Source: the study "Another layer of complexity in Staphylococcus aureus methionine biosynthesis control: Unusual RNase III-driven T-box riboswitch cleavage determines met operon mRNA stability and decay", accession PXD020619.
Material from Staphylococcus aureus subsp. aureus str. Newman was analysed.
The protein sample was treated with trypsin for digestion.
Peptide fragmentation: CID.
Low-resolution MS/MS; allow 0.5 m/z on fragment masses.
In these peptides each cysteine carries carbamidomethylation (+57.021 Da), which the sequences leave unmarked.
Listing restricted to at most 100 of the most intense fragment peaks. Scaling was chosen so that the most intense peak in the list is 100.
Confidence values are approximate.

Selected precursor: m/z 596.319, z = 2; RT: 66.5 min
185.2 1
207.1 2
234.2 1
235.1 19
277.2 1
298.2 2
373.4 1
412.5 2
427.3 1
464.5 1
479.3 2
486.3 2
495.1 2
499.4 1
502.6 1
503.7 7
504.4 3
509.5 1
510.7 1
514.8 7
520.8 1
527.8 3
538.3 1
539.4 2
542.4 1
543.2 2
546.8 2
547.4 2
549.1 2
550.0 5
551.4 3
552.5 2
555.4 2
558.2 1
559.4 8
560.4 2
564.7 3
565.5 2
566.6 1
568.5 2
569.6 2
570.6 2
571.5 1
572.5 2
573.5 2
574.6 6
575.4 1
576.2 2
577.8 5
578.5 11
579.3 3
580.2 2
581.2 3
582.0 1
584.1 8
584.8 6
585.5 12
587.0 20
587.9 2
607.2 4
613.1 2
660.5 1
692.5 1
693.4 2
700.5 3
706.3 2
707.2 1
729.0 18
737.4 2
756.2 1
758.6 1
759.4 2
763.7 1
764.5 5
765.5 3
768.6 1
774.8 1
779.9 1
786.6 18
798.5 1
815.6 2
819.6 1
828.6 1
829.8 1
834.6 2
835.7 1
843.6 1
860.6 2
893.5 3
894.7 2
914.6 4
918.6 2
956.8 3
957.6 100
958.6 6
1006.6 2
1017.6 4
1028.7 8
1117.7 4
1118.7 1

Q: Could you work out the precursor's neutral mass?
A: 1190.623 Da = 2 × (m/z − 1.00728).

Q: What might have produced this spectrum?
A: [+26.0157]-HAPCDVLVVR, probability 85% / other, probability 15%

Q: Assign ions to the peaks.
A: 235.1 -> b2; 479.3 -> y8^2; 514.8 -> y9^2; 585.5 -> y5; 587.0 -> parent-H2O^2; 607.2 -> b5; 700.5 -> y6; 957.6 -> y8; 958.6 -> y8 13C; 1017.6 -> b9; 1028.7 -> y9